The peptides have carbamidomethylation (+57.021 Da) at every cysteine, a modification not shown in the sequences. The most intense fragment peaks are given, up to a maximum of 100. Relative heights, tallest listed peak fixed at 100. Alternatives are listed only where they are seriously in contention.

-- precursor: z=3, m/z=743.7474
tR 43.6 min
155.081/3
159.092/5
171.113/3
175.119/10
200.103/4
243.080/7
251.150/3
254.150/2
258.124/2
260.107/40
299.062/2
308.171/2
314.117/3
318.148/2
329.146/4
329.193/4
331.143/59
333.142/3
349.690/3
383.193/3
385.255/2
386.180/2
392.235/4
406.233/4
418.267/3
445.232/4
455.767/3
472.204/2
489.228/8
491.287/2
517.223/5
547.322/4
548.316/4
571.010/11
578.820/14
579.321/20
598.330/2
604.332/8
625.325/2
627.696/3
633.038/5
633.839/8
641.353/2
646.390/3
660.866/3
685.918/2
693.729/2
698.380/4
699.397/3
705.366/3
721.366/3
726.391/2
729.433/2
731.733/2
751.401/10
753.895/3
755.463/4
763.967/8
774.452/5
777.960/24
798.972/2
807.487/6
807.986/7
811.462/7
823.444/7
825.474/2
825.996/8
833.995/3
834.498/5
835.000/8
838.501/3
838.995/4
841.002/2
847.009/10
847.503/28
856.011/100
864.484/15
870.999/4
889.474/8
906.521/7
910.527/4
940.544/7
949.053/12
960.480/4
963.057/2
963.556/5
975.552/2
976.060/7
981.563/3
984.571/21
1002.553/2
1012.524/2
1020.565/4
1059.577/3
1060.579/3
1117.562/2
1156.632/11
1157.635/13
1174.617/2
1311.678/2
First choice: LHGHPVGIVANNGVLFGESALK [strong]
Chemical formula: C101H161N29O28
Calculated mass: 2228.2066 Da
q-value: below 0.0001
From protein: Propionyl-CoA carboxylase beta chain (accD, Q0RL03)
Position in protein: 359-380
Measured neutral mass: 2228.220 Da
Stretches of unproven order: L1-H2, P5-V6, G17-E18, S19-K22
Matched peaks: 251.150 is b2; 308.171 is b3; 349.690 is b7²⁺; 406.233 is b8²⁺; 418.267 is y4; 445.232 is b4; 455.767 is b9²⁺; 491.287 is b10²⁺; 604.332 is y6; 625.325 is b13-NH3²⁺; 633.839 is b13²⁺; 641.353 is b6; 698.380 is b7; 751.401 is y7; 811.462 is b8; 864.484 is y8; 910.527 is b9; 963.556 is y9; 981.563 is b10; 1002.553 is y10-H2O; 1020.565 is y10

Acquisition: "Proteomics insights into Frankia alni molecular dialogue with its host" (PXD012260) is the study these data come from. The origin of the sample is Frankia alni ACN14a. Sample conditions: strain: ACN14a. The proteins were cleaved with trypsin. Mass spectrometer: Q Exactive.